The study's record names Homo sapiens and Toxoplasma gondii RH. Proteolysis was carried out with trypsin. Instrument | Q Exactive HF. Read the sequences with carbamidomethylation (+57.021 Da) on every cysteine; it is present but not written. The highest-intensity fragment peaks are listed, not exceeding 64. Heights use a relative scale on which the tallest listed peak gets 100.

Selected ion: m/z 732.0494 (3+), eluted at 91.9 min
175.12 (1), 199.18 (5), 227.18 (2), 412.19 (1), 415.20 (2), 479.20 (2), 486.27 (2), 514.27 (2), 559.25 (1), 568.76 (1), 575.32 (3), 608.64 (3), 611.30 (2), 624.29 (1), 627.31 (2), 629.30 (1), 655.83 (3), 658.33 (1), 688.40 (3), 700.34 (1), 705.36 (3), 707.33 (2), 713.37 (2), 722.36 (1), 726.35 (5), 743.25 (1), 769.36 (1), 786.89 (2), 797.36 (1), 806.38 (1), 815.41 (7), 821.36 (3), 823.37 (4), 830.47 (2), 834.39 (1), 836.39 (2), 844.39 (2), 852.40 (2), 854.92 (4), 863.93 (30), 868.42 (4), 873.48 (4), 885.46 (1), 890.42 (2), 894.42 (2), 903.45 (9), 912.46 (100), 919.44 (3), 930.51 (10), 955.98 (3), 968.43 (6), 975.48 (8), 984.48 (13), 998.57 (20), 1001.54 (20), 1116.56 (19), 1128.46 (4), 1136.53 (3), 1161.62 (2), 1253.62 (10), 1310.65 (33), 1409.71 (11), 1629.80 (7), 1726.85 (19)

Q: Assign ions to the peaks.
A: 175.12 y1 +R, 575.32 y5, 688.40 y6 +L, 873.48 y8 +GQ, 930.51 y9 +G, 1001.54 y10 +A, 1116.56 y11 +D, 1253.62 y12 +H, 627.31 y12(2+), 1310.65 y13 +G, 655.83 y13(2+), 1409.71 y14 +V, 705.36 y14(2+), 786.89 y15(2+) +Y, 1629.80 y16 +G, 815.41 y16(2+), 1726.85 y17 +P, 863.93 y17(2+), 912.46 y18(2+) +P, 955.98 y19(2+) +S, 984.48 y20(2+) +G, 227.18 b2 +LI, 854.92 y17-18(2+), 903.45 y18-18(2+), 975.48 y20-18(2+), 199.18 a2, 415.20 int PPGY, 514.27 int PPGYV, 611.30 int PGYVGH

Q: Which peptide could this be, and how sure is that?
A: LIGSPPGYVGHDAGGQLTEAVR
Conf.: 99%

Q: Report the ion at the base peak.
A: The signal at m/z 912.46 is annotated y18(2+): the last 18 residues (PPGYVGHDAGGQLTEAVR), charge 2+.

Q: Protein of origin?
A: ClpB protein, putative (BN1205_089170, A0A0F7UV30, Toxoplasma gondii), residues 663 to 684; the same sequence is also encoded elsewhere (other genes: 1).